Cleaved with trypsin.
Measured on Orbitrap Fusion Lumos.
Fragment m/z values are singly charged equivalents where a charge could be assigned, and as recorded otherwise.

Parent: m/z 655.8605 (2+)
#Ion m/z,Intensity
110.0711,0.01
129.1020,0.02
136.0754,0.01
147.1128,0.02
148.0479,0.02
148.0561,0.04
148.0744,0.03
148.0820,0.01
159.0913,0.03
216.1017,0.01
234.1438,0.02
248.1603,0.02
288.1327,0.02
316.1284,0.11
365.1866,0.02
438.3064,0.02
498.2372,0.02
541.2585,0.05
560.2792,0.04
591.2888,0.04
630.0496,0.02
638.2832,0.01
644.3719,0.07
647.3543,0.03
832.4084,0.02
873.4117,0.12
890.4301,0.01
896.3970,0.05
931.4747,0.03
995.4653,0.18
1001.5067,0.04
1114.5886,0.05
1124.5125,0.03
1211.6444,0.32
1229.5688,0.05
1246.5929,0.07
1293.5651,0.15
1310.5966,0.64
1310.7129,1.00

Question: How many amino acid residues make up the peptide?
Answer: 11 amino acid residues.

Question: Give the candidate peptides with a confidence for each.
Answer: VPLKHELEMSK
Reliability: 99%
Competing matches: -

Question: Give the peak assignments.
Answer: 1310.7129 is parent, 1211.6444 is y10, 873.4117 is y7, 1114.5886 is y9, 1001.5067 is y8, 438.3064 is b4, 129.1020 is y1-H2O, 147.1128 is y1, 234.1438 is y2, 365.1866 is y3, 110.0711 is imm H

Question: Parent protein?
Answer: Receptor-type tyrosine-protein phosphatase C (Ptprc, P06800), residues 974 to 984 (other genes whose proteins hold it: 1).

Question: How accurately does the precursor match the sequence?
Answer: Using the theoretical m/z of 655.8605, one obtains an error of 0.0 ppm.

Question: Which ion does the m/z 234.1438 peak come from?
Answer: The signal at m/z 234.1438 corresponds to y2, namely the last 2 residues (SK), charge 1+.

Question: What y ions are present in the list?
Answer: y1, y2, y3, y7, y8, y9 and y10.